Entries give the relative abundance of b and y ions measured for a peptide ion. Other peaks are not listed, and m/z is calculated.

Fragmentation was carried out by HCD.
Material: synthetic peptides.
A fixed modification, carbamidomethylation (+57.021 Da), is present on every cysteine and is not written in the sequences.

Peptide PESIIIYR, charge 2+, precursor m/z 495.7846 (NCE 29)
175.119;6 (y1)
227.103;29 (b2)
314.135;16 (b3)
338.182;5 (y2)
427.219;6 (b4)
451.266;14 (y3)
540.303;2 (b5)
564.350;30 (y4)
677.434;14 (y5)
764.466;100 (y6)
893.509;53 (y7)

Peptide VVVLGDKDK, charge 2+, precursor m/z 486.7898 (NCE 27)
147.113;3 (y1)
199.144;67 (b2)
262.140;2 (y2)
298.213;25 (b3)
338.187;3 (y6 2+)
387.721;34 (y7 2+)
390.235;7 (y3)
411.297;2 (b4)
437.256;14 (y8 2+)
505.262;3 (y4)
562.283;43 (y5)
675.367;49 (y6)
774.436;100 (y7)
826.467;3 (b8)
873.504;7 (y8)

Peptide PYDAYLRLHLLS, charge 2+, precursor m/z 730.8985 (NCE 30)
110.071;8 (H immonium)
219.134;6 (y2)
261.123;17 (b2)
332.218;2 (y3)
376.150;30 (b3)
447.187;15 (b4)
469.277;6 (y4)
496.764;2 (b8 2+)
565.293;100 (b9 2+)
582.361;2 (y5)
600.840;4 (y10 2+)
610.251;6 (b5)
621.835;90 (b10 2+)
678.377;41 (b11 2+)
682.372;7 (y11 2+)
738.462;10 (y6)
851.546;14 (y7)
879.436;7 (b7)
992.520;13 (b8)
1014.609;19 (y8)
1085.647;15 (y9)
1129.579;20 (b9)
1200.674;36 (y10)
1242.663;4 (b10)
1363.737;11 (y11)

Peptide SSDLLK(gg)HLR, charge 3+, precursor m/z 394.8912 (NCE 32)
175.071;26 (b2)
175.119;49 (y1)
213.135;6 (y3 2+)
288.203;39 (y2)
290.098;12 (b3)
334.204;17 (y4 2+)
390.746;33 (y5 2+)
425.262;99 (y3)
447.288;22 (y6 2+)
504.801;18 (y7 2+)
548.317;14 (y8 2+)
667.400;100 (y4)
780.484;59 (y5)
893.568;10 (y6)

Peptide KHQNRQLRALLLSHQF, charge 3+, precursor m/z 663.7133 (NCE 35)
166.086;72 (y1)
266.161;3 (b2)
294.145;14 (y2)
431.204;11 (y3)
531.307;8 (b8 2+)
566.826;8 (b9 2+)
599.359;5 (y10 2+)
623.368;11 (b10 2+)
664.364;52 (b5)
679.910;31 (b11 2+)
736.452;38 (b12 2+)
779.968;100 (b13 2+)
848.497;72 (b14 2+)

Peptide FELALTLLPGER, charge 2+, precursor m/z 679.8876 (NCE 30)
175.119;5 (y1)
277.118;89 (b2)
304.162;1 (y2)
361.183;3 (y3)
390.202;45 (b3)
458.236;73 (y4)
461.239;26 (b4)
571.320;46 (y5)
574.324;6 (b5)
675.371;5 (b6)
684.404;43 (y6)
785.452;100 (y7)
788.455;3 (b7)
898.536;65 (y8)
969.573;50 (y9)
1082.657;31 (y10)
1211.699;1 (y11)

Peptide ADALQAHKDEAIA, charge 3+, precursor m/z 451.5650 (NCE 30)
187.071;100 (b2)
203.139;31 (y2)
258.108;48 (b3)
354.177;3 (b7 2+)
371.193;11 (b4)
475.738;8 (b9 2+)
491.751;6 (y9 2+)
499.251;7 (b5)
540.259;43 (b10 2+)
548.293;10 (y10 2+)
575.778;37 (b11 2+)
583.812;25 (y11 2+)
632.320;6 (b12 2+)
641.325;18 (y12 2+)
646.341;15 (y6)
783.400;12 (y7)
854.437;13 (y8)
1079.512;21 (b10)
1150.549;7 (b11)

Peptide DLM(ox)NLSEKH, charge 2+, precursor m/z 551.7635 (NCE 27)
156.077;100 (y1)
229.118;32 (b2)
284.172;22 (y2)
376.154;24 (b3)
413.214;11 (y3)
437.708;96 (y7 2+)
490.197;20 (b4)
494.250;60 (y8 2+)
500.246;63 (y4)
603.281;27 (b5)
613.330;21 (y5)
690.313;5 (b6)
727.373;54 (y6)
819.355;4 (b7)
874.409;34 (y7)
947.450;3 (b8)

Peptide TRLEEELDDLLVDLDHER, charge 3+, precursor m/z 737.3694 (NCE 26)
175.119;4 (y1)
221.114;4 (y3 2+)
304.162;6 (y2)
335.169;14 (y5 2+)
392.683;12 (y6 2+)
441.220;16 (y3)
442.217;28 (y7 2+)
498.759;19 (y8 2+)
551.257;46 (b9 2+)
555.301;6 (y9 2+)
556.247;22 (y4)
607.799;46 (b10 2+)
612.815;7 (y10 2+)
664.341;13 (b11 2+)
669.331;24 (y5)
670.328;5 (y11 2+)
713.875;9 (b12 2+)
758.368;17 (b6)
784.358;85 (y6)
883.427;100 (y7)
885.444;6 (b15 2+)
986.479;7 (b8)
996.511;49 (y8)
1018.495;8 (b17 2+)
1101.506;55 (b9)
1214.590;57 (b10)
1327.674;21 (b11)

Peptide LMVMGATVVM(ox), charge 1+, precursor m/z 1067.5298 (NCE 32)
166.053;40 (y1)
245.132;59 (b2)
265.122;100 (y2)
344.200;69 (b3)
364.190;11 (y3)
465.238;11 (y4)
475.241;11 (b4)
532.262;9 (b5)
593.296;7 (y6)
603.299;16 (b6)
704.347;18 (b7)
803.415;3 (b8)

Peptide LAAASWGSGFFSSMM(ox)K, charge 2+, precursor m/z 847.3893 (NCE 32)
147.113;7 (y1)
185.128;98 (b2)
256.166;100 (b3)
294.148;23 (y2)
327.203;14 (b4)
414.235;7 (b5)
425.189;14 (y3)
512.221;23 (y4)
599.253;37 (y5)
640.776;5 (y11 2+)
746.321;26 (y6)
893.390;10 (y7)
950.411;21 (y8)
1037.443;19 (y9)
1094.464;66 (y10)
1280.544;28 (y11)
1367.576;29 (y12)
1438.613;5 (y13)
1509.650;5 (y14)

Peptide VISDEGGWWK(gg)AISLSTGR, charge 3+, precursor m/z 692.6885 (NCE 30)
175.119;4 (y1)
213.160;31 (b2)
232.140;4 (y2)
300.192;4 (b3)
333.188;8 (y3)
415.219;2 (b4)
420.220;31 (y4)
523.801;7 (y9 2+)
533.304;19 (y5)
544.261;2 (b5)
601.283;2 (b6)
616.841;10 (y10 2+)
620.336;100 (y6)
636.804;1 (b10 2+)
658.304;2 (b7)
672.323;2 (b11 2+)
709.881;8 (y11 2+)
733.420;41 (y7)
738.391;5 (y12 2+)
766.902;9 (y13 2+)
804.457;61 (y8)
831.423;5 (y14 2+)
844.384;5 (b8)
888.937;5 (y15 2+)
932.453;46 (y16 2+)
988.995;5 (y17 2+)
1030.463;3 (b9)
1046.595;23 (y9)
1232.675;18 (y10)
1343.638;2 (b11)
1418.754;2 (y11)

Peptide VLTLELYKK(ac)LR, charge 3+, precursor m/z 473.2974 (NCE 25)
213.160;9 (b2)
431.779;1 (y6 2+)
458.309;1 (y3)
496.300;4 (y7 2+)
552.842;6 (y8 2+)
586.404;2 (y4)
603.366;100 (y9 2+)
659.908;29 (y10 2+)
749.467;2 (y5)
862.551;1 (y6)
991.594;2 (y7)